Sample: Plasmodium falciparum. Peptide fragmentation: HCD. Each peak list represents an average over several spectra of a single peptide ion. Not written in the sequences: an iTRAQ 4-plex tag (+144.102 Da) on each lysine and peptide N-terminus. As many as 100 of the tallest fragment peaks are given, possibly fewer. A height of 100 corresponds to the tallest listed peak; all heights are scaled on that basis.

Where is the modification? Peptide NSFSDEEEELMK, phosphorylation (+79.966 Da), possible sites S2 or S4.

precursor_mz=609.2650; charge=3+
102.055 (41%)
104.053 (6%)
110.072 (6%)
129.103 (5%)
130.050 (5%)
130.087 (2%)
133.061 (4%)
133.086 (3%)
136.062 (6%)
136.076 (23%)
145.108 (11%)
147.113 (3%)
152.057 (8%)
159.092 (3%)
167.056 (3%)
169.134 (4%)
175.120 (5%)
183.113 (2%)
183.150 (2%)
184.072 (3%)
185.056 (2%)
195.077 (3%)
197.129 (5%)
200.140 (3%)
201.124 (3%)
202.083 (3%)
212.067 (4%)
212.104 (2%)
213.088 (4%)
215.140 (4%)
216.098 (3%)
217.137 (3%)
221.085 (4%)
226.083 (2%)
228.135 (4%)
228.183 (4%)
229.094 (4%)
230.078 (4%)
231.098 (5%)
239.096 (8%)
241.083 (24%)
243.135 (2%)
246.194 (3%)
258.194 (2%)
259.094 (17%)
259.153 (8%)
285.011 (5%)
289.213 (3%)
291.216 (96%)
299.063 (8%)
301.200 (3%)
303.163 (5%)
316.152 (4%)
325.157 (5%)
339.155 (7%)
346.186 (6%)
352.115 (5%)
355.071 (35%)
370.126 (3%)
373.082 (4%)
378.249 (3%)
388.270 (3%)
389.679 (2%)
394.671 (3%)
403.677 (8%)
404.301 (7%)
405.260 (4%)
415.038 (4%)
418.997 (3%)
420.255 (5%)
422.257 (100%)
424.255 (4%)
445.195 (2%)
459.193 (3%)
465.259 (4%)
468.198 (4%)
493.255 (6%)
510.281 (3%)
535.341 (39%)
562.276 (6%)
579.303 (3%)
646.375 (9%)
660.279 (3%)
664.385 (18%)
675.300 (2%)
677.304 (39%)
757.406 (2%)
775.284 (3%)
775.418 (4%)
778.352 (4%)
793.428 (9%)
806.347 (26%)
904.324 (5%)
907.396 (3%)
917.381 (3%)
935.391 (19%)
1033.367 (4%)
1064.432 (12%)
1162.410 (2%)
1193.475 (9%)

The evidence from b2 at 346.186 and b3 at 493.255 fits S4 and not S2. Localized to S4: NSFS(ph)DEEEELMK.

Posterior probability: 99%
Fragment assignments: Imm-E 102.055, Imm-M 104.053, intact tag 145.108, int. EL-CO 215.140, int. EE-CO 231.098, int. EE-H2O 241.083, int. EL 243.135, int. EE 259.094, b1 259.153, y1 291.216, b2 346.186, y2 422.257, a3 465.259, b3 493.255, y3 535.341, b4-H3PO4 562.276, y4-H2O 646.375, y4 664.385, b5-H3PO4 677.304, b5 775.284, y5-H2O 775.418, y5 793.428, b6-H3PO4 806.347, b6 904.324, b7-H3PO4 935.391, b7 1033.367, b8-H3PO4 1064.432, b8 1162.410, b9-H3PO4 1193.475